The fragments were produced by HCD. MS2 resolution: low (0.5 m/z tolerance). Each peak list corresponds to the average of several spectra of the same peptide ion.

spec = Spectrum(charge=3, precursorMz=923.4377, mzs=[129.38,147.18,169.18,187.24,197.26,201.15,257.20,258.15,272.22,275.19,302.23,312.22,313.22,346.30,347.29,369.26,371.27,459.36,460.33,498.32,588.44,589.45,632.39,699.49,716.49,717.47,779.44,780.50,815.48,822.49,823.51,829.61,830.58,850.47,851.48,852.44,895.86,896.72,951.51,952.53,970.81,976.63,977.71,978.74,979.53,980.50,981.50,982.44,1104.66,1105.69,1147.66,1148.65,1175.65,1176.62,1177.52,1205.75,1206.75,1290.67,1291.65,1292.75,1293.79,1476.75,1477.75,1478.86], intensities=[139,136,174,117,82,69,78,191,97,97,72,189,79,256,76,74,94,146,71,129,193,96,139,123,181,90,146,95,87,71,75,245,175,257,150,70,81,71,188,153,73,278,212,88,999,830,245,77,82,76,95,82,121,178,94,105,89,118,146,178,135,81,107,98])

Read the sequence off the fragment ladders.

Charge 3+ and m/z 923.4377 put the neutral mass of the precursor at 2767.291 Da.

y series (read from the C-terminus; start 19.018, water plus a proton):
y1 147.18: +128.16 = K/Q
y2 275.19: +128.01 = K/Q
y3 346.30: +71.11 = A
y4 459.36: +113.06 = L/I
y5 588.44: +129.08 = E
y6 716.49: +128.05 = K/Q
y7 829.61: +113.12 = L/I
y8 976.63: +147.02 = F
y9 1104.66: +128.03 = K/Q
y10 1205.75: +101.09 = T
y11 1292.75: +87.00 = S
From the last y ion to the intact peptide (MH+): 1475.55 = a gap (residues unknown)

Reading the b ions from the N-terminus, with a proton (1.007) as the start:
b 632.39: +631.38 = a gap (residues unknown)
b 779.44: +147.05 = F
b 850.47: +71.03 = A
b 979.53: +129.06 = E
b 1175.65: +196.12 = a gap, perhaps P + V
b 1290.67: +115.02 = D
b 1476.75: +186.08 = a gap, perhaps W, or A + D, or E + G, or S + V

That gives (631.38 Da)FAE(196.12 Da)D(186.08 Da)ST(K/Q)FL(K/Q)ELA(K/Q)(K/Q); these steps do not settle the rest. L = Leu or Ile.

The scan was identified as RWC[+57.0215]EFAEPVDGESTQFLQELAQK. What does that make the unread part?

The gap of 631.38 is RWC[+57.0215]E, calculated 631.254.
The gap of 196.12 is PV, calculated 196.121.
The gap of 186.08 is GE, calculated 186.064.
The peptide's calculated mass is 2767.291 Da.

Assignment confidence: confident
Fragment annotation: 147.18: y1, 257.20: y2-H2O, 258.15: y2-NH3, 275.19: y2, 346.30: y3, 459.36: y4, 588.44: y5, 589.45: y5 13C, 632.39: b4, 699.49: y6-NH3, 716.49: y6, 717.47: y6 13C, 779.44: b5, 780.50: b5 13C, 822.49: a6, 829.61: y7, 850.47: b6, 851.48: b6 13C, 895.86: y16++, 970.81: b16++, 976.63: y8, 977.71: y8 13C, 979.53: b7, 1104.66: y9, 1147.66: a9, 1175.65: b9, 1205.75: y10, 1206.75: y10 13C, 1290.67: b10, 1292.75: y11, 1293.79: y11 13C, 1476.75: b12